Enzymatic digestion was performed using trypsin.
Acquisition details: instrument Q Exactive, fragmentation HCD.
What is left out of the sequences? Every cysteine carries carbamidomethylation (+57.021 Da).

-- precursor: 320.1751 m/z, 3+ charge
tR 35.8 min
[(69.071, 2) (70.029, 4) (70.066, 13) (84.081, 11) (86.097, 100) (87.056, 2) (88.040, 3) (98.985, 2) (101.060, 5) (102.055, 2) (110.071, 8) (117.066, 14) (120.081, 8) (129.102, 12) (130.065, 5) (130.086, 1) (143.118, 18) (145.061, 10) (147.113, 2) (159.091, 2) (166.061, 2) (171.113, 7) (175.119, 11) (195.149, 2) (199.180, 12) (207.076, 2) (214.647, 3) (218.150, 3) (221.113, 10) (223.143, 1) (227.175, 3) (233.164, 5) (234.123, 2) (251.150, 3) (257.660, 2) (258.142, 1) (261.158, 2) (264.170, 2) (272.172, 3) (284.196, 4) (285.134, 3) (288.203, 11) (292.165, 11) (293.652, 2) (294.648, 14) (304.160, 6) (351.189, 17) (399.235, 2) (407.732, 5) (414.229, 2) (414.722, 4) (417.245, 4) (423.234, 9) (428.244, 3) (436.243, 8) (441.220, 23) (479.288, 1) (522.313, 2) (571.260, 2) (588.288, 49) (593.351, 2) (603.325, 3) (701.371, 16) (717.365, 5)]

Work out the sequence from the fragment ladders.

Neutral precursor mass: 957.503 Da, from m/z 320.1751 at charge 3+.

Here is the y series, read from the C-terminus and starting from water plus a proton (19.018):
y1 175.119: +156.101 = R
y2 304.160: +129.041 = E
y3 441.220: +137.060 = H
y4 588.288: +147.068 = F
y5 701.371: +113.083 = L/I
MH+ minus the last y ion: 257.14 = a gap that fits E + K, or R + T (order open)

b ions in order from the N-terminus, measured from a proton (1.007):
b2 145.061: +144.054 = a gap that fits G + S (order open)
b3 258.142: +113.081 = L/I

From these steps alone: <gap 144.054>LLFHER. Leu and Ile weigh the same, so both are written L.

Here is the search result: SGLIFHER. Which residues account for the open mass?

- SG: calculated 144.053, observed 144.054
Total: 957.503 Da calculated, 957.503 Da from the precursor.

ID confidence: 0.99
Peak annotations: imm L/I = 86.10 | y4 = 588.29 | y3 = 441.22 | internal GL-CO = 143.12 | y5++ = 351.19 | y5 = 701.37 | a2 = 117.07 | y4++ = 294.65 | internal LI-CO = 199.18 | y1 = 175.12 | b2 = 145.06 | y3++ = 221.11 | imm H = 110.07 | imm F = 120.08 | y7++ = 436.24 | internal GL = 171.11 | y2 = 304.16 | internal IF-CO = 233.16 | y6++ = 407.73 | internal GLI = 284.20 | internal LI = 227.18 | internal FH = 285.13 | imm E = 102.06 | internal IF = 261.16 | y4-NH3 = 571.26 | b3 = 258.14